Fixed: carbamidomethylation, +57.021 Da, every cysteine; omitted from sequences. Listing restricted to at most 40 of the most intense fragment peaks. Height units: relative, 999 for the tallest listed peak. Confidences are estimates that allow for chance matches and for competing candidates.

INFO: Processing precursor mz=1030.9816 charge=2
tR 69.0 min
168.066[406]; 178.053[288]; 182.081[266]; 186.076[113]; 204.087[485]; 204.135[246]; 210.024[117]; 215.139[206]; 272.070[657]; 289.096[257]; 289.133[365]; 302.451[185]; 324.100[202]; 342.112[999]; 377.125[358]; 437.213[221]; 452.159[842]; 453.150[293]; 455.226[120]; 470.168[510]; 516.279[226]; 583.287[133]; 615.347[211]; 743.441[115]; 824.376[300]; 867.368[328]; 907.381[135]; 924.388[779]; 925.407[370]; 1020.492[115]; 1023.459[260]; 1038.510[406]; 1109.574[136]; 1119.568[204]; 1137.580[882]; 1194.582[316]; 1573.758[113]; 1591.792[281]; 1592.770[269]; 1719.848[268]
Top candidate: FSCKPGFTIVGPNSVQCY - 0.90
Modifications: only the fixed ones
Chemical formula: C92H137N23O27S2
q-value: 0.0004
Observed mass: 2059.949 Da
Peptide ends: one end was not made by the enzyme
Order not fixed by the main ion series: F1-F7, T8-I9, P12-V15
Fragment matches:
  182.081 y1
  215.139 TI internal
  289.096 QC internal
  289.133 CK internal
  324.100 y2-H2O
  342.112 y2
  377.125 b3-H2O
  452.159 y3-H2O
  453.150 y3-NH3
  470.168 y3
  516.279 PGFTI internal
  615.347 PGFTIV internal
  824.376 b7
  867.368 y7
  924.388 y8
  1020.492 b9-H2O
  1023.459 y9
  1038.510 b9
  1109.574 a10
  1119.568 b10-H2O
  1137.580 b10
  1194.582 b11
  1591.792 b15
  1719.848 b16

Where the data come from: Sample: Homo sapiens. The peptides result from digestion with trypsin. Mass spectrometer: Q Exactive HF.